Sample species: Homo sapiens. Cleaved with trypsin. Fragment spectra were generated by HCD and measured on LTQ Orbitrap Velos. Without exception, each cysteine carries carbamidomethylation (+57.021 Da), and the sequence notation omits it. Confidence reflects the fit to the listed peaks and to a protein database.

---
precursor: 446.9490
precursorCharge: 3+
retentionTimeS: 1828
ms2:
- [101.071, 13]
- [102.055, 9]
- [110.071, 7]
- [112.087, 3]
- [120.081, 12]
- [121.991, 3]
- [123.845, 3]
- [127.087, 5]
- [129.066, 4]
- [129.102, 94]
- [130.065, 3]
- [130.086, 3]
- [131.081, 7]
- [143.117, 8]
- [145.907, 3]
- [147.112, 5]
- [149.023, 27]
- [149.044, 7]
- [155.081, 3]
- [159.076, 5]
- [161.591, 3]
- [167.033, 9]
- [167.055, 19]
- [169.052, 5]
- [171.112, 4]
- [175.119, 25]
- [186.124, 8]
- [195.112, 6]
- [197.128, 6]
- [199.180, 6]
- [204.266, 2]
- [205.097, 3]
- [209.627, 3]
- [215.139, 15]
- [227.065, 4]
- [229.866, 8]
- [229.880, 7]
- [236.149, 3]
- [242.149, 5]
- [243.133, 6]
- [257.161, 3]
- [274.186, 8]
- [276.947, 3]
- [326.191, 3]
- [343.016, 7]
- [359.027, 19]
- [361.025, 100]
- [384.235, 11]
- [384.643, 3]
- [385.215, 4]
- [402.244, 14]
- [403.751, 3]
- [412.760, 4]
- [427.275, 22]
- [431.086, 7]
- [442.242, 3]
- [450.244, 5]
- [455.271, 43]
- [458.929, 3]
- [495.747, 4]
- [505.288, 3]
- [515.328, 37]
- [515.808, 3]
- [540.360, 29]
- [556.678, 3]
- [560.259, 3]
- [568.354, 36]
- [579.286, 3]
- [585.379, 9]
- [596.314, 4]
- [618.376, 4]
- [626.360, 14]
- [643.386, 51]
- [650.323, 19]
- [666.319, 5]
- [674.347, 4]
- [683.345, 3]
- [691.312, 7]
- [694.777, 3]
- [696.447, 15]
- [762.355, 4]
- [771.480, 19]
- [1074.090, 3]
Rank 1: RINALKQLQVR
Conf.: 0.99
Chemical formula: C58H107N21O15 | Mass error: -0.3 ppm | Bond coverage: 8 of 10 | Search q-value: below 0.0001 | Taxon: Homo sapiens | Neutral mass: 1337.825 Da | Stretches of unproven order: R1-N3
Matched peaks:
y5	643.39
b4	455.27
y4	515.33
b5	568.35
a5	540.36
y1	175.12
a4	427.28
y6	771.48
b6	696.45
y3	402.24
y5-NH3	626.36
immonium Q	101.07
b3	384.24
y2	274.19
b2-NH3²⁺	127.09
b7²⁺	412.76
y3-NH3	385.22
b7-H2O²⁺	403.75
y2-NH3	257.16
immonium R-NH3	112.09